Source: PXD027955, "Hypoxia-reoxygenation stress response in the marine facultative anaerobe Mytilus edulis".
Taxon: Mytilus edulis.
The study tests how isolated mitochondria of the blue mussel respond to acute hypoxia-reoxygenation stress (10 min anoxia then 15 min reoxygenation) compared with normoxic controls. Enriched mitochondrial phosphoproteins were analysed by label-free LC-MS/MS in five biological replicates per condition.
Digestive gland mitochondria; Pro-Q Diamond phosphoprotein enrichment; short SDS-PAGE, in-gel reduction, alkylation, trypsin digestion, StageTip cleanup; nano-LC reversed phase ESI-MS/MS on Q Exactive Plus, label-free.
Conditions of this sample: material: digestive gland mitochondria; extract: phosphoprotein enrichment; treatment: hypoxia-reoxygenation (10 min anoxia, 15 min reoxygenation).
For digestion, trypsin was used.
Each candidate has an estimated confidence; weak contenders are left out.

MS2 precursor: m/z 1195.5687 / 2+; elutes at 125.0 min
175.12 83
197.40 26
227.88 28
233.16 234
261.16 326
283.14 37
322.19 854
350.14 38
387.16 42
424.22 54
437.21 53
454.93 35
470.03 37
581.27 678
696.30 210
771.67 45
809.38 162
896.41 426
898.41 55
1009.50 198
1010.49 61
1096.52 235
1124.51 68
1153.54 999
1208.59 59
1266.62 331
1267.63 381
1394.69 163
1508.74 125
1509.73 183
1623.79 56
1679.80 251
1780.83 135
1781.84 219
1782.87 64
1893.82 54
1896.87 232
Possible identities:
#1 LFYADTGNNQIGSLSLDGSDFR 0.99
Formula: C104H156N28O37; Calculated monoisotopic mass: 2389.1186 Da; Error: +1.8 ppm; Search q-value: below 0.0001; Precursor neutral mass: 2389.123 Da
What each peak is:
1153.54,y11
322.19,y2
581.27,y5
896.41,y8
1267.63,y12 13C
1266.62,y12
261.16,b2
1679.80,y16
1096.52,y10
233.16,a2
1781.84,y17 13C
696.30,y6
1009.50,y9
1509.73,y14 13C
1394.69,y13
809.38,y7
1780.83,y17
1508.74,y14
175.12,y1
1124.51,b10
424.22,b3
437.21,y3
387.16,internal TGNN
350.14,internal YAD